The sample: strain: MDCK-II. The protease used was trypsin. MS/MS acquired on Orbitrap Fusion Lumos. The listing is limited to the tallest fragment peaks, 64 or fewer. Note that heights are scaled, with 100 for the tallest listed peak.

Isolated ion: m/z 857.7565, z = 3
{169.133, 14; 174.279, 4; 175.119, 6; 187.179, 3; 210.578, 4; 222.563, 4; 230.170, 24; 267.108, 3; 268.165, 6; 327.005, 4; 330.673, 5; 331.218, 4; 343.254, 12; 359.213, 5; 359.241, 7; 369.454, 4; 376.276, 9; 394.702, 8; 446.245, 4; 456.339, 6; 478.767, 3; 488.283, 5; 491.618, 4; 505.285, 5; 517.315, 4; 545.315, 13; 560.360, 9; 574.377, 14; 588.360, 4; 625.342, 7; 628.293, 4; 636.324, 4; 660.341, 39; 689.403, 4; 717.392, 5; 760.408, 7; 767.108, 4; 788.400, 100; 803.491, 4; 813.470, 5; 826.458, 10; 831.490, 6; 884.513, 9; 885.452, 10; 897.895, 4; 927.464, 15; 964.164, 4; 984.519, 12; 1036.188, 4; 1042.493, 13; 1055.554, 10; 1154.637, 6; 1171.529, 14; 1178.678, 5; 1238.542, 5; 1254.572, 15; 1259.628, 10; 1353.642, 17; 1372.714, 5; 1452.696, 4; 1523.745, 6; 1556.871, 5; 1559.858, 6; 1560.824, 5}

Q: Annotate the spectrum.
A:
* 175.119 = y1 +R
* 359.241 = y3 +AL
* 488.283 = y4 +E
* 625.342 = y5 +H
* 927.464 = y8 +SSQ
* 1042.493 = y9 +D
* 1171.529 = y10 +E
* 359.213 = b1 +[TMT6plex]-E
* 446.245 = b2 +S
* 545.315 = b3 +V
* 660.341 = b4 +D
* 788.400 = b5 +Q
* 885.452 = b6 +P
* 984.519 = b7 +V
* 1055.554 = b8 +A
* 1254.572 = y11-CH4SO
* 1353.642 = y12-CH4SO
* 1523.745 = y14-CH4SO
* 331.218 = a1
* 517.315 = a3
* 760.408 = a5
* 267.108 = HE internal
* 268.165 = PVA internal
* 230.170 = cleaved tag

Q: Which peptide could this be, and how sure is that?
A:
* [TMT6plex]-ESVDQPVAVVM[Oxidation]EDSSQHEALR - 0.99

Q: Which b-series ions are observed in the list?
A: b1, b2, b3, b4, b5, b6, b7 and b8.

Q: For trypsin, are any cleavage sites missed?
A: Zero.